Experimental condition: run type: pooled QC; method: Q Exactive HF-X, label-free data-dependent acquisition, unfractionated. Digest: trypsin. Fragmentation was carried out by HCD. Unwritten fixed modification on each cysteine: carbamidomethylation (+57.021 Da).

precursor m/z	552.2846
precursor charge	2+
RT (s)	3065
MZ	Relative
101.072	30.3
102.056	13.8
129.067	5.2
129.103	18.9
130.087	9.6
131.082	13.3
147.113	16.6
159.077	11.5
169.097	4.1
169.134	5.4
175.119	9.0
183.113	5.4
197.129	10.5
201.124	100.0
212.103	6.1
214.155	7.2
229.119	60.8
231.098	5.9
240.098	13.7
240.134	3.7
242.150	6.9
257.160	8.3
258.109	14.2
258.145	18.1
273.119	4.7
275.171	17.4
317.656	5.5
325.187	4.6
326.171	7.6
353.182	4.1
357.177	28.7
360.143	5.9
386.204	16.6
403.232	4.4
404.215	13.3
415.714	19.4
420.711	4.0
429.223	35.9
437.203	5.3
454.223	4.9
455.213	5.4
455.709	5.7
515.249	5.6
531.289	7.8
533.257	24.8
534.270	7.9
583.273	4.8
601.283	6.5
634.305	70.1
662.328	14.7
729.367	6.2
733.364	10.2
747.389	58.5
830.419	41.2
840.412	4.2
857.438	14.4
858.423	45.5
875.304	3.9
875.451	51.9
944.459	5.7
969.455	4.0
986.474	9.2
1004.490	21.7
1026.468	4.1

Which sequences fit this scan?
VEQLTEEQK
Conf.: very high

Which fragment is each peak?
201.124 (a(2)); 634.305 (y(5)); 229.119 (b(2)); 747.389 (y(6)); 875.451 (y(7)); 858.423 (y(7)-NH3); 429.223 (y(7)-H2O++); 101.072 (Q immonium); 357.177 (b(3)); 533.257 (y(4)); 1004.490 (y(8)); 129.103 (y(1)-H2O); 258.145 (y(2)-NH3); 275.171 (y(2)); 147.113 (y(1)); 386.204 (y(3)-H2O); 857.438 (y(7)-H2O); 258.109 (int EQ); 102.056 (E immonium); 240.098 (int EQ-H2O); 404.215 (y(3)); 130.087 (y(1)-NH3); 986.474 (y(8)-H2O); 257.160 (y(2)-H2O); 214.155 (int QL-CO); 242.150 (int QL); 360.143 (int TEE); 231.098 (int TE); 515.249 (y(4)-H2O); 317.656 (y(5)++)

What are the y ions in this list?
y1, y2, y3, y4, y5, y6, y7 and y8.

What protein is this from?
Troponin C, slow skeletal and cardiac muscles (TNNC1, P63316), residues 9 to 17.

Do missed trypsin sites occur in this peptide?
No.

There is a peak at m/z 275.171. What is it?
The peak at m/z 275.171 belongs to y(2), i.e. the last 2 residues (QK), charge 1+.